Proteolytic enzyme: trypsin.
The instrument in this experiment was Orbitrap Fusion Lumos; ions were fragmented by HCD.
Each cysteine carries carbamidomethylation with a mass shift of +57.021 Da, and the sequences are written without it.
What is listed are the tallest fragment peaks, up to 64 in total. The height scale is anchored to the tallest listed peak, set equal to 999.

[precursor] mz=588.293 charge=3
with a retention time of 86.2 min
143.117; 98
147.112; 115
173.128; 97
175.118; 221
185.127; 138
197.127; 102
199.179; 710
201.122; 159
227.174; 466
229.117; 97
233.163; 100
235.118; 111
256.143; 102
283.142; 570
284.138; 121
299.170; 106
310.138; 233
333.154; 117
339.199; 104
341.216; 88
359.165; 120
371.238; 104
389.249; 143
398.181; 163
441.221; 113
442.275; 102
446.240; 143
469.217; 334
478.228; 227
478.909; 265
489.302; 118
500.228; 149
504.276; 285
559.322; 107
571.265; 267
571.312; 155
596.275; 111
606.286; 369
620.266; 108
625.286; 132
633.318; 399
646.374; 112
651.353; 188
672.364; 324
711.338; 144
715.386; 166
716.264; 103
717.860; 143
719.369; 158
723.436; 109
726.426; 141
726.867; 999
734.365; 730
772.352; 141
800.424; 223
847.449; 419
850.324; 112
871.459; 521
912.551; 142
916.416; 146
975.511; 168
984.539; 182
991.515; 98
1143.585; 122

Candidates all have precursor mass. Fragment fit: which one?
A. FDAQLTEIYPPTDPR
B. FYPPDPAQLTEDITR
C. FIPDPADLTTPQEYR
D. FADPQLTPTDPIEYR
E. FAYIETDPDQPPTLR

B - FYPPDPAQLTEDITR.

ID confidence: firm
Explained peaks:
| m/z | ion |
|---|---|
| 175.12 | y1 |
| 283.14 | a2 |
| 310.14 | internal-PPD |
| 371.24 | y3-H2O |
| 389.25 | y3 |
| 478.23 | internal-PPDPA |
| 504.28 | y4 |
| 606.29 | internal-PPDPAQ |
| 620.27 | b5 |
| 633.32 | y5 |
| 717.86 | y13-H2O++ |
| 726.87 | y13++ |
| 734.37 | y6 |
| 847.45 | y7 |
| 916.42 | b8 |
| 975.51 | y8 |
| 1143.59 | y10 |